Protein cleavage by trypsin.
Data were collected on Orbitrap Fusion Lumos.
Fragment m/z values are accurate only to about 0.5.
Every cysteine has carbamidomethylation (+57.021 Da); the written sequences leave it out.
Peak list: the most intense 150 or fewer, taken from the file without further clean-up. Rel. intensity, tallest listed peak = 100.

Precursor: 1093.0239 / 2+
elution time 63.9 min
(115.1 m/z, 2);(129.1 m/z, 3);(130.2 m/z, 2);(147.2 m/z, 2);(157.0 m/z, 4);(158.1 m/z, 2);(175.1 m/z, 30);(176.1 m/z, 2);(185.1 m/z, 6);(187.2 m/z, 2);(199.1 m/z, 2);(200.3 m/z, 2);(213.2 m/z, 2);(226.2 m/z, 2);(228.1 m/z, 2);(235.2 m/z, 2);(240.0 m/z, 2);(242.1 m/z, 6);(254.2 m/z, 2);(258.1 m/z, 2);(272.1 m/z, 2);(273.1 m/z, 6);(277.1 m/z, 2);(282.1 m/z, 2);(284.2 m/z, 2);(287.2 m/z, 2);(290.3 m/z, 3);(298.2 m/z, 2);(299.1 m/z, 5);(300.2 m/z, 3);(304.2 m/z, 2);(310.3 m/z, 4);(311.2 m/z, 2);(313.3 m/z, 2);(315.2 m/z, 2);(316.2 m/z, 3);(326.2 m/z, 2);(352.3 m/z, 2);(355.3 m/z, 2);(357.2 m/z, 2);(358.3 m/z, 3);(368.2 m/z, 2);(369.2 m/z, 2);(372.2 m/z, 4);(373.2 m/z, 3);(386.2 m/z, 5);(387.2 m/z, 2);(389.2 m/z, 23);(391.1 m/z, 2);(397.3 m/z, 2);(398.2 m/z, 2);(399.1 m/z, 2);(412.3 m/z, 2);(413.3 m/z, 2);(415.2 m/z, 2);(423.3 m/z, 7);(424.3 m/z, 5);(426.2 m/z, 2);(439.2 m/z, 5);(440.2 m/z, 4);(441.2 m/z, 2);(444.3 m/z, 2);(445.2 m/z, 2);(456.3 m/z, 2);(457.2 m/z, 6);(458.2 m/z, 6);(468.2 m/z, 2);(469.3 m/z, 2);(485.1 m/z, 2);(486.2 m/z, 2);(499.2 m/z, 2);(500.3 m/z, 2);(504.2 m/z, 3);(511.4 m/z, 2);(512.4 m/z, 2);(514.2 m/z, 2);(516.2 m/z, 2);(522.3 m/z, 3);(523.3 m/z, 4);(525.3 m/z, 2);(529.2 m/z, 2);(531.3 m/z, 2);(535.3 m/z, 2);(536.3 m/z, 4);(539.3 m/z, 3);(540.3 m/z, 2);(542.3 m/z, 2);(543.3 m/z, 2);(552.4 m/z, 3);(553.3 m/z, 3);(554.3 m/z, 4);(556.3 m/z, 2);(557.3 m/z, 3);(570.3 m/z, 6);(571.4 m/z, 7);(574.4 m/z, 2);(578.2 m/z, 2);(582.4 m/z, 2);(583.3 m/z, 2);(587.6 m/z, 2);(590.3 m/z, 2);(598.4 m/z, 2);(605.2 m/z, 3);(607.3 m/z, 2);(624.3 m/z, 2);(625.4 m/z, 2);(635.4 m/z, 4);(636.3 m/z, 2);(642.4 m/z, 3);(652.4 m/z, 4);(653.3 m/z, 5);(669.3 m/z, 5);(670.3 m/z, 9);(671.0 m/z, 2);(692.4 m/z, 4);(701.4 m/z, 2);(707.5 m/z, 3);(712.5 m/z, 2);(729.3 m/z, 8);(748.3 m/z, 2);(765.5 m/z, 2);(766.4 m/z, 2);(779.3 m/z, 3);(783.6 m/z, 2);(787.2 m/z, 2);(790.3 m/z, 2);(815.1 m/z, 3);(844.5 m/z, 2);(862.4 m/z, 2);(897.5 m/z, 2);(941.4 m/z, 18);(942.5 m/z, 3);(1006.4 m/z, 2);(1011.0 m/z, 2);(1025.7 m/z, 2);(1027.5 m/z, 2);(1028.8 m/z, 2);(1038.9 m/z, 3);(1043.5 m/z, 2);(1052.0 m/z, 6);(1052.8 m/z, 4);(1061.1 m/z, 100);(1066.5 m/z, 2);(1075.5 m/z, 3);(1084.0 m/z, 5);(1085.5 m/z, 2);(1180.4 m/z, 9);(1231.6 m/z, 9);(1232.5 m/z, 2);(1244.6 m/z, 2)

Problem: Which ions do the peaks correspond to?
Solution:
y1: 175.1
y3: 389.2
y4: 504.2
y5: 605.2
y6: 692.4
y7: 779.3
b2: 185.1
b3: 298.2
b4: 426.2
b6: 729.3
b8: 941.4
y2-H2O: 272.1
y2-NH3: 273.1
y3-NH3: 372.2
y4-H2O: 486.2
a11: 1231.6
b8 iso1: 942.5

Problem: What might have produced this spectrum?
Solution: LALQFRPDNGFM[+15.9949]SSTDVDR [confident, 99%]

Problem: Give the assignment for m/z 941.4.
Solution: Assignment for m/z 941.4: b8, i.e. the first 8 residues (LALQFRPD), charge 1+.

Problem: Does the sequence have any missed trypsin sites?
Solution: There are none.

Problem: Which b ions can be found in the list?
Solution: b2, b3, b4, b6 and b8.

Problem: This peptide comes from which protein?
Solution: Putative DNA-directed RNA polymerase beta subunit 1 (SPN3US_0023, G5DEB6), residues 476 to 494.